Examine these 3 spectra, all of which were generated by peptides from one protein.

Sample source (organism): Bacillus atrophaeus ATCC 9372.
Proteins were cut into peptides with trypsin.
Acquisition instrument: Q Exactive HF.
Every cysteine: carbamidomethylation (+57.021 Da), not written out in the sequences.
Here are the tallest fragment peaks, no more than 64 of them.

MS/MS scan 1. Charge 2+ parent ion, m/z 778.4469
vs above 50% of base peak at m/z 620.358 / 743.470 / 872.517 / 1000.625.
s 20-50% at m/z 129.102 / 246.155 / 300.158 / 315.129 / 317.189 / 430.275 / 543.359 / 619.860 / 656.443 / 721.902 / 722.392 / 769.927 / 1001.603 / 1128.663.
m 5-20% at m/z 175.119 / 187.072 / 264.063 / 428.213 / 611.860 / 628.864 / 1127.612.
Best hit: LGEQQKESIILAAR
Confidence: very high, 99%
Peaks accounted for:
  175.119 y1 +R
  246.155 y2 +A
  317.189 y3 +A
  430.275 y4 +L
  543.359 y5 +I
  656.443 y6 +I
  743.470 y7 +S
  872.517 y8 +E
  1000.625 y9 +K
  1128.663 y10 +Q
  628.864 y11²⁺ +Q
  721.902 y13²⁺ +GE
  300.158 b3 +LGE
  428.213 b4 +Q
  620.358 b11²⁺
  619.860 y11-H2O²⁺
  769.927 parent-NH3²⁺
  187.072 int. GE
  315.129 int. GEQ

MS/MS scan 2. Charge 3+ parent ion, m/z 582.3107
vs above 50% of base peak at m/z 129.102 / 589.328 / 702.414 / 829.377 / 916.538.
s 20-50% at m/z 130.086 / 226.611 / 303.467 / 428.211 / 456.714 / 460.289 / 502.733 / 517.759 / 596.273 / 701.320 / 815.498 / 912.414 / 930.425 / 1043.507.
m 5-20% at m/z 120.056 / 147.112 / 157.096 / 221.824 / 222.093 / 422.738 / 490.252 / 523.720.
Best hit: EARQESQTLIENAKK
Confidence: very high, 99%
Peaks accounted for:
  147.112 y1 +K
  460.289 y4 +NAK
  589.328 y5 +E
  702.414 y6 +I
  815.498 y7 +L
  916.538 y8 +T
  701.320 b6
  829.377 b7 +Q
  930.425 b8 +T
  1043.507 b9 +L
  129.102 y1-H2O
  130.086 y1-NH3
  596.273 b5-H2O
  912.414 b8-H2O
  456.714 b8-H2O²⁺
  428.211 int. IENA

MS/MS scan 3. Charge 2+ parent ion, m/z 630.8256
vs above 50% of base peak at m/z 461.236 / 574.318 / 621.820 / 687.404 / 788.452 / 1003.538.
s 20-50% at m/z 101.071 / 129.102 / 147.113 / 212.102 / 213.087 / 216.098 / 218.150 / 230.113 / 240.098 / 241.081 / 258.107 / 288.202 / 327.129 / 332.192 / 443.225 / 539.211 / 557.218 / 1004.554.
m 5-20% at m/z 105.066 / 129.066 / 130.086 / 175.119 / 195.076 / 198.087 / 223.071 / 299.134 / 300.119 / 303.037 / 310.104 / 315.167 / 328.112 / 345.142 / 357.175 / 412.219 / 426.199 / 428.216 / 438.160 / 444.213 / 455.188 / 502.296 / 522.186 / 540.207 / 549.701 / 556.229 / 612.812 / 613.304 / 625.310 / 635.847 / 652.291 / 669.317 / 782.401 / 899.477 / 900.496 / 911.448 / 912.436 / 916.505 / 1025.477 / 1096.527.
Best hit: QESQTLIENAK
Confidence: very high, 99%
Peaks accounted for:
  147.113 y1 +K
  218.150 y2 +A
  332.192 y3 +N
  461.236 y4 +E
  574.318 y5 +I
  687.404 y6 +L
  788.452 y7 +T
  916.505 y8 +Q
  1003.538 y9 +S
  258.107 b2 +QE
  345.142 b3 +S
  129.102 y1-H2O
  130.086 y1-NH3
  315.167 y3-NH3
  443.225 y4-H2O
  444.213 y4-NH3
  899.477 y8-NH3
  240.098 b2-H2O
  241.081 b2-NH3
  327.129 b3-H2O
  328.112 b3-NH3
  455.188 b4-H2O
  556.229 b5-H2O
  557.218 b5-NH3
  669.317 b6-H2O
  782.401 b7-H2O
  911.448 b8-H2O
  912.436 b8-NH3
  1025.477 b9-H2O
  1096.527 b10-H2O
  101.071 a1
  230.113 a2
  621.820 parent-H2O²⁺
  198.087 int. SQ-H2O
  216.098 int. SQ
  357.175 int. IEN
  428.216 int. IENA

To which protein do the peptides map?
ATP synthase subunit b (atpF, A0ABN3ZDJ2).

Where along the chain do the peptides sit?
EARQESQTLIENAKK (79-93), QESQTLIENAK (82-92), LGEQQKESIILAAR (94-107).

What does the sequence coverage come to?
Covered: 29 of 172 residues = 17%.